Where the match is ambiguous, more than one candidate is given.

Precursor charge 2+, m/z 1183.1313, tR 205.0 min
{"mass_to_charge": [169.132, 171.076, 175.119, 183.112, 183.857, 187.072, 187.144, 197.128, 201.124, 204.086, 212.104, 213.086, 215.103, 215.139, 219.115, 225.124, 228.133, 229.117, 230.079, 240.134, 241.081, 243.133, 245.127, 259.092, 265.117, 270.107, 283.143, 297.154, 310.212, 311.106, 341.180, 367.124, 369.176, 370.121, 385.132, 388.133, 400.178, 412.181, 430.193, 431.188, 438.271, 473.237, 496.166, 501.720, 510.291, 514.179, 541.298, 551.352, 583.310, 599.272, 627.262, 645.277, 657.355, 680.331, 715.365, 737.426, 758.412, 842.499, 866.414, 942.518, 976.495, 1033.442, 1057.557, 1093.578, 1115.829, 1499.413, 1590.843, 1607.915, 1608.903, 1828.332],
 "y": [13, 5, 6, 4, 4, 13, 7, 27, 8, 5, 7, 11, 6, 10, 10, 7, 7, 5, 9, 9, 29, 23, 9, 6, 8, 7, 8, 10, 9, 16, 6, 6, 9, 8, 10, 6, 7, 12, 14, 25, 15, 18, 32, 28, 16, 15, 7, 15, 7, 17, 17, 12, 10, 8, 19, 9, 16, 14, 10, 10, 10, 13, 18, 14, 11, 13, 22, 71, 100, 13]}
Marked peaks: 510.291 = y(4), 657.355 = y(5), 758.412 = y(6), 1057.557 = y(9), 1607.915 = y(14), 259.092 = b(2), 388.133 = b(3), 645.277 = b(6), 241.081 = b(2)-H2O, 370.121 = b(3)-H2O, 514.179 = b(5)-H2O, 627.262 = b(6)-H2O, 1590.843 = b(15)-NH3, 310.212 = IPV internal, 438.271 = PVLQ internal, 551.352 = PVLQL internal
Possible sequences:
#1 EEEGSLIPVLQLGEITFTYVK	strong
Elemental formula: C109H173N23O35; Intensity explained: 29%; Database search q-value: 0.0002; Precursor neutral mass: 2364.248 Da; Order not fixed by the main ion series: G4-L6, P8-L12, G13-I15, T18-K21

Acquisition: The analysed material came from Schistosoma mansoni. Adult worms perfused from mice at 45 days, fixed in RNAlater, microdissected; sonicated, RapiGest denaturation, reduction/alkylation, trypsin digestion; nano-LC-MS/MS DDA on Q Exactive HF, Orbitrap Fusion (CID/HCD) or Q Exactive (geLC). Experimental condition: material: male posterior third (back end); time: adult, 45 days after mouse infection; sex: male. Digestion was done with trypsin.